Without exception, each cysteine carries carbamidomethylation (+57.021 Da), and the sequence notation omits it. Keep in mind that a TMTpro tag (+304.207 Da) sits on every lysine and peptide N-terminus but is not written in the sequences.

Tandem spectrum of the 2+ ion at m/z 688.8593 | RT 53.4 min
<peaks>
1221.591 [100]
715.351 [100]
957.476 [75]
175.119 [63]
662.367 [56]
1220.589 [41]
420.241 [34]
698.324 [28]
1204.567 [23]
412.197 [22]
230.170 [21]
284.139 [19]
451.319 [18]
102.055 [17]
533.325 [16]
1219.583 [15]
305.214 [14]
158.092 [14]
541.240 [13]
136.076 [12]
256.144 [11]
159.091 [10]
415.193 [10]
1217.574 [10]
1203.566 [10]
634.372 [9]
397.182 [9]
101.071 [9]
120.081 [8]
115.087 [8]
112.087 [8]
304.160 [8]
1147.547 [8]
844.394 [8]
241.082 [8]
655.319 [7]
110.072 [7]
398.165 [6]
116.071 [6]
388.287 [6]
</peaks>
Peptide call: DIQ[Deamidated]PWQER, confident
Elemental formula: C55[13C]7H94N14[15N]2O19; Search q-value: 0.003; Protein match: Photosystem II CP43 reaction center protein (psbC, P56778); Position in protein: 383-390
Assigned peaks:
- Q immonium, 101.071
- E immonium, 102.055
- R-NH3 immonium, 112.087
- y1-NH3+, 158.092
- W immonium, 159.091
- y1+, 175.119
- PW-CO internal, 256.144
- PW internal, 284.139
- y2+, 304.160
- whole tag, 305.214
- PWQ internal, 412.197
- y3-NH3+, 415.193
- b1+, 420.241
- b2+, 533.325
- Q[Deamidated]PWQ internal, 541.240
- a3+, 634.372
- b3+, 662.367
- y5-NH3+, 698.324
- y5+, 715.351
- y6+, 844.394
- y7+, 957.476

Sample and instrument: The material is from Arabidopsis thaliana. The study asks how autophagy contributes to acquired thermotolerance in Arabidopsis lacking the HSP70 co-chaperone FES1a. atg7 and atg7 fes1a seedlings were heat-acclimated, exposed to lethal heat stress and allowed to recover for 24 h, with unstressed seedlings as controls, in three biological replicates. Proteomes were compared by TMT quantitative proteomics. Experimental condition: material: seedlings; medium: MS solid medium. Peptides were generated by digestion with trypsin. Acquisition: HCD on Q Exactive HF.